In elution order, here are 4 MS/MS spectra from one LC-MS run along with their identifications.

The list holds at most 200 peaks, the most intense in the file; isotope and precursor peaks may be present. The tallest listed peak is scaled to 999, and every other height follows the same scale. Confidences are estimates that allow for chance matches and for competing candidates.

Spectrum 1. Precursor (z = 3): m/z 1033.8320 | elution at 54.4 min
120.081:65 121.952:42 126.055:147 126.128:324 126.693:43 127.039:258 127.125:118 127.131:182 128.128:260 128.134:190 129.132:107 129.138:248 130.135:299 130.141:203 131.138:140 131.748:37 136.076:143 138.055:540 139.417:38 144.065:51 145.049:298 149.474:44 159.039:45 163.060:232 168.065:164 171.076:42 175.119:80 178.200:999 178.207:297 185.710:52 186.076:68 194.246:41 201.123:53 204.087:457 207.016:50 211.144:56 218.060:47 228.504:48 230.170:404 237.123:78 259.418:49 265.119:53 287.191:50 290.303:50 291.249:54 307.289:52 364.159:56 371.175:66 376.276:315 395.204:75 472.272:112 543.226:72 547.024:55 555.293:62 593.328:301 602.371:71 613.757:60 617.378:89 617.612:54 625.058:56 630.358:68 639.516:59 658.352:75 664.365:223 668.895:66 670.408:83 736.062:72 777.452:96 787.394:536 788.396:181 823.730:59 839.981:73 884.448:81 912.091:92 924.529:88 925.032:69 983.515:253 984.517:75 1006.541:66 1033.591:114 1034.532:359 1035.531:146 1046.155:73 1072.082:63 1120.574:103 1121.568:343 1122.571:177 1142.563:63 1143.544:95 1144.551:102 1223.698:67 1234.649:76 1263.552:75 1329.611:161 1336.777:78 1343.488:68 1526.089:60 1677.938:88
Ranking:
1) (+229.16)-NQWEPVC(+57.02)GEN(+0.98)GVTYISPC(+57.02)LAGC(+57.02)K(+229.16) isolated at M+1 (90%)
Share of listed intensity explained: 45%
Protein: Solute carrier organic anion transporter family member 1B2 (Slco1b2, Q9JJL3)
Location: 463-485
Fragment matches: b4 787.394, intact tag 230.170, y8 1121.568, reporter 126.128, y1 376.276, y3 593.328, reporter 130.135, reporter 128.128, b6 983.515, reporter 129.138, y4 664.365, reporter 130.141, reporter 128.134, reporter 127.131, b4+i 788.396, y8+i 1122.571, b9 1329.611, Y immonium 136.076, reporter 131.138, reporter 127.125, b2 472.272, reporter 129.132, b7+i 1144.551, y5 777.452, b7 1143.544, b5 884.448, y9 1234.649, b6+i 984.517, b3 658.352, internal PVC(+57.02)GE 543.226, a3 630.358, internal PC(+57.02)L 371.175

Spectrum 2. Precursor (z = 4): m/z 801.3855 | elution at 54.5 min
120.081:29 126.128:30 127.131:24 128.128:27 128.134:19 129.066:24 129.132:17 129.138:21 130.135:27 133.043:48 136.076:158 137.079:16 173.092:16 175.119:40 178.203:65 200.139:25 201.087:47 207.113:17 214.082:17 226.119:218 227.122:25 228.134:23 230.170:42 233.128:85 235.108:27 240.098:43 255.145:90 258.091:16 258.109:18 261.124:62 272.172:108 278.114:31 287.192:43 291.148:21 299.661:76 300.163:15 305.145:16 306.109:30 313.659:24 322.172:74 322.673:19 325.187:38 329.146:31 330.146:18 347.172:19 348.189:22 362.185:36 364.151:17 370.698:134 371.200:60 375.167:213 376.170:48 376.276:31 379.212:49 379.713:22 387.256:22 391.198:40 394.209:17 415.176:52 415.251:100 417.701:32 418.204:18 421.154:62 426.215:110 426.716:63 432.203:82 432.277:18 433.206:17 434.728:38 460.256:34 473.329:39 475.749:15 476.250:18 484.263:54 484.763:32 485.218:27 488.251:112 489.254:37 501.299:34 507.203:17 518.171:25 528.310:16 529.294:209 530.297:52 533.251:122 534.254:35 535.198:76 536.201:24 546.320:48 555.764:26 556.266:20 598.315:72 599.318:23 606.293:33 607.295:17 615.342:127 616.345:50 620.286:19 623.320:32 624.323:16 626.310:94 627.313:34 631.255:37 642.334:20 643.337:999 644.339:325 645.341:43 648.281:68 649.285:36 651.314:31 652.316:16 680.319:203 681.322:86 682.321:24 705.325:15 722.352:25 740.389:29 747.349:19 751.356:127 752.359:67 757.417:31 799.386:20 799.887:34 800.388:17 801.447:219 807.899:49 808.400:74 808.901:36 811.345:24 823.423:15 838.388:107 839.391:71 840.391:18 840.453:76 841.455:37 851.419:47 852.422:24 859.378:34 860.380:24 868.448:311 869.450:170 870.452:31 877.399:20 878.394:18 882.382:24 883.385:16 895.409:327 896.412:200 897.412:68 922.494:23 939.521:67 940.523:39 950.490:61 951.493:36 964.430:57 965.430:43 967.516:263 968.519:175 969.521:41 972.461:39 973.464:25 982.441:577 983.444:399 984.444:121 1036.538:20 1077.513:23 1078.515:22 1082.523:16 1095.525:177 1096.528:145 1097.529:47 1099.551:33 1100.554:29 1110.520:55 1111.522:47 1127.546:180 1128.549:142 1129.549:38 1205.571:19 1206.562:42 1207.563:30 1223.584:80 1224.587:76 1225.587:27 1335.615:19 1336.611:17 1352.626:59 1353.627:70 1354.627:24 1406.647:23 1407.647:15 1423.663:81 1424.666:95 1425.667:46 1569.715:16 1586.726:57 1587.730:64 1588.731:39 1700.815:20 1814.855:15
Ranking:
1) (+229.16)-GQNNPQVC(+57.02)PYNLYAEQLSGSAFTC(+57.02)PR isolated at M+2 (99%)
Share of listed intensity explained: 80%
Protein: Homogentisate 1,2-dioxygenase (Hgd, O09173)
Location: 28-53
Fragment matches: b4 643.337, y9 982.441, y9+i 983.444, y8 895.409, b4+i 644.339, b6 868.448, b7 967.516, internal PQ 226.119, internal PYN 375.167, b3 529.294, y5 680.319, y8+i 896.412, b8 1127.546, y10 1095.525, b7+i 968.519, b6+i 869.450, Y immonium 136.076, y10+i 1096.528, b8+i 1128.549, a4 615.342, y6 751.356, y4 533.251, y9+2i 984.444, internal PYNL 488.251, y2 272.172, y7 838.388, b2 415.251, y13+i 1424.666, b4-NH3 626.310, y2-NH3 255.145, y5+i 681.322, internal PY-CO 233.128, y3 432.203, y13 1423.663, y11 1223.584, a6 840.453, y11+i 1224.587, internal C(+57.02)PYN 535.198, y7+i 839.391, y12+i 1353.627, y8+2i 897.412, y6+i 752.359, a7 939.521, y14+i 1587.730, internal C(+57.02)PY 421.154, internal PY 261.124, b7-NH3 950.490, y12 1352.626, y14 1586.726, y9-H2O 964.430, b8-NH3 1110.520, b3+i 530.297, y3-NH3 415.176, a4+i 616.345, C(cam) immonium 133.043, internal PYN+i 376.170, b8-NH3+i 1111.522, internal AE 201.087, y10+2i 1097.529, b6-NH3 851.419, y13+2i 1425.667, b1 287.192, b4+2i 645.341, y9-H2O+i 965.430, internal EQ-H2O 240.098, y11-NH3 1206.562, intact tag 230.170, b7+2i 969.521, y1 175.119, internal YNL 391.198, a7+i 940.523, y14+2i 1588.731, b8+2i 1129.549, internal PQV 325.187, a6+i 841.455, internal PYNL+i 489.254, b7-NH3+i 951.493, y4+i 534.254, a3 501.299, b4-NH3+i 627.313, a8 1099.551, internal PYNLY 651.314, internal YN 278.114, internal AEQ 329.146, b6+2i 870.452, reporter 126.128, y11-NH3+i 1207.563, F immonium 120.081, b5 740.389, a8+i 1100.554, internal YA 235.108, internal PQVC(+57.02) 485.218, reporter 130.135, y11+2i 1225.587, reporter 128.128, internal PQ+i 227.122, internal PYNLYA 722.352, internal QV-CO 200.139, b6-NH3+i 852.422, internal C(+57.02)PYN+i 536.201, y5+2i 682.321, y12+2i 1354.627, reporter 127.131, y10-H2O 1077.513, internal QV 228.134, y13-NH3 1406.647, y10-H2O+i 1078.515, a2 387.256, reporter 129.138, y8-H2O 877.399, reporter 128.134, y11-H2O 1205.571, y7+2i 840.391, y8-H2O+i 878.394, internal EQ 258.109, reporter 129.132, internal YAE 364.151, y3+i 433.206, internal YA-CO 207.113, internal AE-CO 173.092, internal C(+57.02)P 258.091, Y immonium+i 137.079, internal PYNLY+i 652.316, y13-NH3+i 1407.647

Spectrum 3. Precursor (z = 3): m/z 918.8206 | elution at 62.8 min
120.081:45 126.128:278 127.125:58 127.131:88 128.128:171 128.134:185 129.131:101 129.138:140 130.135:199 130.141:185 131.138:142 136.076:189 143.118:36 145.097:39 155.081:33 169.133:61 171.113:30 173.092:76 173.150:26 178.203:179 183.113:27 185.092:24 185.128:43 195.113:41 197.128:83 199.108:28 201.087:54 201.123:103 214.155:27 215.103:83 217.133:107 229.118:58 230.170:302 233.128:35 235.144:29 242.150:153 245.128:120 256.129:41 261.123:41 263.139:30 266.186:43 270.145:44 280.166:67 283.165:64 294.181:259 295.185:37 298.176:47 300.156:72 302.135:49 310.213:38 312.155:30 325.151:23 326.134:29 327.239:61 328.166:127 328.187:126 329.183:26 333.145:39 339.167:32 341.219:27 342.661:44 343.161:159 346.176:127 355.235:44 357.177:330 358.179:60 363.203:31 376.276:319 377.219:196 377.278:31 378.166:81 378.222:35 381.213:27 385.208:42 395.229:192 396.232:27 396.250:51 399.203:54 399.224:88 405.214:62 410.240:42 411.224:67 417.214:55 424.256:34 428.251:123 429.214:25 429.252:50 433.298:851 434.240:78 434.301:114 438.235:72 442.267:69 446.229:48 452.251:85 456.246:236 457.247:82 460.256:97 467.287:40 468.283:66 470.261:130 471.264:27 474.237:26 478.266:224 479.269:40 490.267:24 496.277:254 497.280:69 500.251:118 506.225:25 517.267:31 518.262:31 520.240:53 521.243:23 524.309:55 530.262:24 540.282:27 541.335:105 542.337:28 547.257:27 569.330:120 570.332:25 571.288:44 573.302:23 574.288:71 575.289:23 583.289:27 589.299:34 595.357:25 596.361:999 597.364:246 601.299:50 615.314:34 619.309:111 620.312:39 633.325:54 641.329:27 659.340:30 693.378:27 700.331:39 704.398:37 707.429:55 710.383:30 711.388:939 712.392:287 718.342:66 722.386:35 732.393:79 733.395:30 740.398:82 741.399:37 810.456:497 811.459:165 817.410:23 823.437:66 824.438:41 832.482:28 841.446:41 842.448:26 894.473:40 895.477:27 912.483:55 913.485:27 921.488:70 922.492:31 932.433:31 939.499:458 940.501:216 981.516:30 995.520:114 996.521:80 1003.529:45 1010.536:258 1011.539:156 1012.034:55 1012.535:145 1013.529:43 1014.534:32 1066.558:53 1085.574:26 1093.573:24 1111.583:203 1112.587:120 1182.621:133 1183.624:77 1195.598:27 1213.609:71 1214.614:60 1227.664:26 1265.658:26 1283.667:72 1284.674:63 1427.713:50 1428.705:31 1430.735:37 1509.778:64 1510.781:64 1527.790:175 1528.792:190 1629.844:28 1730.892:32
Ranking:
1) VDIAGIYPPVTTPFTATAEVDYGK(+229.16) (99%)
Share of listed intensity explained: 74%
Protein: 4-hydroxy-2-oxoglutarate aldolase, mitochondrial (Hoga1, Q9DCU9)
Location: 27-50
Fragment matches: y3 596.361, y4 711.388, y2 433.298, y5 810.456, y6 939.499, internal DIAG 357.177, y1 376.276, intact tag 230.170, y4+i 712.392, reporter 126.128, internal PPV 294.181, y7 1010.536, internal PPVTT 496.277, y3+i 597.364, b5 456.246, y6+i 940.501, y8 1111.583, reporter 130.135, internal PPVT 395.229, y12+i 1528.792, Y immonium 136.076, reporter 130.141, reporter 128.134, y12 1527.790, reporter 128.128, y5+i 811.459, y7+i 1011.539, internal IAG 242.150, y7+2i 1012.535, reporter 131.138, reporter 129.138, y9 1182.621, internal TPF 346.176, internal TPF-H2O 328.166, b3 328.187, a5 428.251, y8+i 1112.587, b6 569.330, internal PF 245.128, y2+i 434.301, internal PF-CO 217.133, a6 541.335, internal VT 201.123, reporter 129.131, reporter 127.131, b4 399.224, internal PV 197.128, b2 215.103, internal YPPV 457.247, internal VDY 378.166, b7 732.393, y9+i 1183.624, internal TA 173.092, b5-H2O 438.235, internal DIA 300.156, y10 1283.667, y6-H2O 921.488, internal PPVTT+i 497.280, internal PVT-H2O 280.166, y12-H2O+i 1510.781, y12-H2O 1509.778, y10+i 1284.674, internal AGIY 405.214, internal PV-CO 169.133, internal YPP 358.179, reporter 127.125, internal DI 229.118, internal PFTA 417.214, internal AE 201.087, a5+i 429.252, internal TAE 302.135, internal PVT 298.176, F immonium 120.081, y17-NH3^2 1003.529, internal IAGI 355.235, internal IA 185.128, internal PP 195.113, internal YP 261.123, internal TA-CO 145.097, a7 704.398, y11 1430.735, internal PPV+i 295.185, internal GI-CO 143.118, internal YP-CO 233.128, internal PFTATA 589.299, internal TA-H2O 155.081, y1+i 377.278, y6-H2O+i 922.492, internal PFTAT 518.262, b7+i 733.395, internal GI 171.113, a6+i 542.337, internal TP 199.108, internal IYPP 471.264, internal PPVT+i 396.232, internal VT-H2O 183.113, y4-H2O 693.378, b4-H2O 381.213, y10-H2O 1265.658, b12 1227.664, b6+i 570.332, y18^2 1093.573

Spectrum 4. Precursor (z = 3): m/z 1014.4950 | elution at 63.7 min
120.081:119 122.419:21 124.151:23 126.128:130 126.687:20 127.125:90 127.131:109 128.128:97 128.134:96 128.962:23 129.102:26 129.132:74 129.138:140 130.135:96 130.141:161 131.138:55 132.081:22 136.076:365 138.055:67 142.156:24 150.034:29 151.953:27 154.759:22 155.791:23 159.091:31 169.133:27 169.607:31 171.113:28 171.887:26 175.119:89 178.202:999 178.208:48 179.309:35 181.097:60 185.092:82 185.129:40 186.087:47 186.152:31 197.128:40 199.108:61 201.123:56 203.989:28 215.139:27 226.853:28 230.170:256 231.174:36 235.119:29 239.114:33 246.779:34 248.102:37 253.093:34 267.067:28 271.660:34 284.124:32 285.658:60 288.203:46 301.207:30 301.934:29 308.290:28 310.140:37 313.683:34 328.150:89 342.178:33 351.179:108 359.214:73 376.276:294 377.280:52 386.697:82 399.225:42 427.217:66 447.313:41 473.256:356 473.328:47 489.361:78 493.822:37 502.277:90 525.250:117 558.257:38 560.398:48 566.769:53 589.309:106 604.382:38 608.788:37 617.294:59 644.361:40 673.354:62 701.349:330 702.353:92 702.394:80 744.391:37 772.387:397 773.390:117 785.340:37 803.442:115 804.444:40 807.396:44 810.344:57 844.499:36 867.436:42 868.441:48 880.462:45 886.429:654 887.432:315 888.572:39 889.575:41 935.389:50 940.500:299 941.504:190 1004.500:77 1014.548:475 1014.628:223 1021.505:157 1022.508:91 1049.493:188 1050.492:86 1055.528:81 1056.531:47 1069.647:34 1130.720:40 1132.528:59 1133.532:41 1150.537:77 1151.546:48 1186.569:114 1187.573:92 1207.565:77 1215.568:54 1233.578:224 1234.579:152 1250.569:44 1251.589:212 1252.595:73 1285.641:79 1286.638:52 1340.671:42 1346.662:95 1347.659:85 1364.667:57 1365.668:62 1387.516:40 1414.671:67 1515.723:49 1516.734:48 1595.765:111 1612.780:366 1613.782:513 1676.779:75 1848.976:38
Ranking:
1) (+229.16)-ENPMANYTTIPTEVMDHTISPFM(+15.99)R isolated at M+1 (90%)
Share of listed intensity explained: 62%
Protein: Sulfotransferase (Sult1a1, E9QNL5)
Location: 237-260
Fragment matches: b6 886.429, y14-CH4SO+i 1613.782, b5 772.387, y14-CH4SO 1612.780, Y immonium 136.076, b2 473.256, b4 701.349, b6+i 887.432, y8-CH4SO 940.500, intact tag 230.170, b9-H2O 1233.578, b9 1251.589, y8-CH4SO+i 941.504, b7 1049.493, reporter 130.141, b9-H2O+i 1234.579, reporter 129.138, reporter 126.128, F immonium 120.081, b5+i 773.390, y7-CH4SO 803.442, y10-CH4SO 1186.569, reporter 127.131, y5-CH4SO 589.309, reporter 128.128, reporter 130.135, reporter 128.134, b10-H2O 1346.662, y10-CH4SO+i 1187.573, b4+i 702.353, reporter 127.125, y4-CH4SO 502.277, internal PTE 328.150, y1 175.119, b7+i 1050.492, b10-H2O+i 1347.659, y9-CH4SO 1055.528, y6-CH4SO 702.394, y11-CH4SO 1285.641, b8 1150.537, y8 1004.500, y14 1676.779, reporter 129.132, b1 359.214, b9+i 1252.595, y12-CH4SO 1414.671, internal PTEV 427.217, b10+i 1365.668, a4 673.354, b8-H2O 1132.528, b10 1364.667, reporter 131.138, y11-CH4SO+i 1286.638, y13-CH4SO 1515.723, y13-CH4SO+i 1516.734, b8+i 1151.546, y7+i 868.441, y9-CH4SO+i 1056.531, y10 1250.569, internal TISP 399.225, y7 867.436, b8-H2O+i 1133.532, y7-CH4SO+i 804.444, internal PTEVM 558.257, a5 744.391, internal PTE-H2O 310.140, intact tag+i 231.174

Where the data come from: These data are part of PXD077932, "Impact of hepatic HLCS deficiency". Sample species: Mus musculus. Conditions of this sample: run type: fraction series; material: liver; genotype: Hlcs floxed; time: 24 h fasted; tmt mix: eGFP-injected control and iCre-injected Hlcs liver knockout; fraction: 2. Digestion was done with trypsin. How were the spectra acquired? On Orbitrap Fusion Lumos, using HCD.